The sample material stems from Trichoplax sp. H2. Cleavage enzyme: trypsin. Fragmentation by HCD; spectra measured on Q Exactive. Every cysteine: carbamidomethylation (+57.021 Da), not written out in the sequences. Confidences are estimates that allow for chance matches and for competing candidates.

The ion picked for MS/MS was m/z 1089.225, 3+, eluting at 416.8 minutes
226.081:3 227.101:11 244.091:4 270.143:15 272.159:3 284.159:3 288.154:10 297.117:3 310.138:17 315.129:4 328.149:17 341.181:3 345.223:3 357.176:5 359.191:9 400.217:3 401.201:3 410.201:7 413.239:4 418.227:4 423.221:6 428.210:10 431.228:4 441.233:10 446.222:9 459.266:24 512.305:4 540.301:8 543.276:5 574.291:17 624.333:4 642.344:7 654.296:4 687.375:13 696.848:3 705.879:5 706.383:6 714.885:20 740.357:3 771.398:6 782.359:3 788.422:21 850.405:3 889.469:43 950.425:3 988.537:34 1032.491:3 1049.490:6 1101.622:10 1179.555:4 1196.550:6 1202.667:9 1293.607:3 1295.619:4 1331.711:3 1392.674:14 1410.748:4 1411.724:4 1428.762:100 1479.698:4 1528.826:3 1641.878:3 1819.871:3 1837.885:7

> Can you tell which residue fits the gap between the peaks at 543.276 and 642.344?
A gap of 99.068 fits valine (V), residue mass 99.068.

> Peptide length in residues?
It has 30 residues.

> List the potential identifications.
SSIASPVFSYQQSLENVPETLVTTIDNGLR (0.99)

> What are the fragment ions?
  226.08 EN-H2O internal
  227.10 PE internal
  244.09 EN internal
  270.14 b3-H2O+
  272.16 SIA internal
  284.16 SPV internal
  288.15 b3+
  310.14 PET-H2O internal
  328.15 PET internal
  341.18 b4-H2O+
  345.22 y3+
  357.18 LEN internal
  359.19 b4+
  418.23 a5+
  428.21 b5-H2O+
  431.23 SPVF internal
  441.23 PETL internal
  446.22 b5+
  459.27 y4+
  540.30 PETLV internal
  543.28 b6+
  574.29 y5+
  624.33 b7-H2O+
  642.34 b7+
  687.38 y6+
  705.88 y13-H2O++
  706.38 y13-H2O++ isotope
  714.89 y13++
  771.40 b8-H2O+
  788.42 y7+
  889.47 y8+
  988.54 y9+
  1101.62 y10+
  1202.67 y11+
  1295.62 b12+
  1331.71 y12+
  1411.72 y13-NH3+
  1428.76 y13+
  1641.88 y15+
  1819.87 b17-H2O+
  1837.89 b17+